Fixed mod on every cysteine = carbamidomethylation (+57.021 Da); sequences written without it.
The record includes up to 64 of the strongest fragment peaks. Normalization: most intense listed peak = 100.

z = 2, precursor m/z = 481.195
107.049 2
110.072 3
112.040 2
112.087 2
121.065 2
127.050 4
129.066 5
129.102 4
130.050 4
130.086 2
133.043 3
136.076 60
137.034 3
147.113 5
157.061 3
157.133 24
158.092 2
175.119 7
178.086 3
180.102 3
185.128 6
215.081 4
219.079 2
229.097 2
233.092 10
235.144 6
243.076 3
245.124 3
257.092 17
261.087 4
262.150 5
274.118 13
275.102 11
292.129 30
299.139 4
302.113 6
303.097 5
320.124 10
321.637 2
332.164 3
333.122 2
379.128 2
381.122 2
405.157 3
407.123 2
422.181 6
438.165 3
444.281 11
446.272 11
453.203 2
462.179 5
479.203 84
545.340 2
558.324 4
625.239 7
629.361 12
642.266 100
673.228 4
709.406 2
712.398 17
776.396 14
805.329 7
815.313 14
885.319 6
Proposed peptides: {"(+42.01)-NYYGCSR": "high"}
PTMs: acetylation on the N-terminus | Formula: C40H56N12O14S | Share of listed intensity explained: 58% | Bonds covered: 6 of 6 | Neutral mass: 960.375 Da | Stretches of unproven order: none
Peak assignments: 112.087 is R-NH3 immonium, 129.066 is a1, 133.043 is C(cam) immonium, 136.076 is Y immonium, 157.061 is b1, 158.092 is y1-NH3, 175.119 is y1, 245.124 is y2-NH3, 262.150 is y2, 292.129 is a2, 302.113 is b2-H2O, 303.097 is b2-NH3, 320.124 is b2, 321.637 is y5²⁺, 381.122 is int YGC, 405.157 is y3-NH3, 422.181 is y3, 462.179 is y4-NH3, 479.203 is y4, 625.239 is y5-NH3, 642.266 is y5, 805.329 is y6

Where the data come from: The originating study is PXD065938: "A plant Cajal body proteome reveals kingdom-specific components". Material from Nicotiana benthamiana was analysed. Conditions of this sample: material: leaf; extract: streptavidin-enriched biotinylated proteins; treatment: biotin labelling; method: Q Exactive HF, top7; pooled peak list. The protein sample was treated with trypsin for digestion. Fragment m/z values are singly charged equivalents where a charge could be assigned, and as recorded otherwise.